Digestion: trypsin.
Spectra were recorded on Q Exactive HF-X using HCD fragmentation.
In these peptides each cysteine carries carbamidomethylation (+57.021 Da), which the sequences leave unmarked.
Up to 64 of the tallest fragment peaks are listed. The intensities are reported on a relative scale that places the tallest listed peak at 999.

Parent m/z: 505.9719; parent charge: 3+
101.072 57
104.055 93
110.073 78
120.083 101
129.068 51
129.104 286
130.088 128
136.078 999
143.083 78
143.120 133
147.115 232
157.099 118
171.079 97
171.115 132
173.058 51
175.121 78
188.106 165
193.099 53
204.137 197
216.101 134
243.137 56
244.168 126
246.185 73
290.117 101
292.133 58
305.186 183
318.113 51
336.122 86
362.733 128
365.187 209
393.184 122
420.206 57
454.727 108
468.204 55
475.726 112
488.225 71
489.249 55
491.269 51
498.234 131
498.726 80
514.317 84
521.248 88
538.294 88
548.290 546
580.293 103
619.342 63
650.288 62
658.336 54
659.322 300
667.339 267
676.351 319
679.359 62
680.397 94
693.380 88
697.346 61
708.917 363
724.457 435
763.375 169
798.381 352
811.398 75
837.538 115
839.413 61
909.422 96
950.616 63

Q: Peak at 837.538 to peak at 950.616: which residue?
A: Peak-to-peak difference 113.078; matches leucine or isoleucine (L/I), residue mass 113.084.

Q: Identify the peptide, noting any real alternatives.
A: VGANSHLLPINRPK
How sure: secure, 99%

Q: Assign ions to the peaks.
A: imm(H) at 110.073; a2+ at 129.104; y1-NH3+ at 130.088; y1+ at 147.115; b2+ at 157.099; y2+ at 244.168; y6++ at 362.733; y4+ at 514.317; b7+ at 679.359; y12++ at 680.397; y13++ at 708.917; y6+ at 724.457; y7+ at 837.538; y8+ at 950.616

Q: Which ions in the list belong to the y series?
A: y1, y2, y4, y6, y7, y8, y12 and y13.

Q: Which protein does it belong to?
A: Catalase (RAK27_11075, A0AAW9JRT4, Carnobacterium maltaromaticum), residues 351 to 364.

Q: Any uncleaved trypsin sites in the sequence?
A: No site was missed.

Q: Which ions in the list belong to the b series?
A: b2 and b7.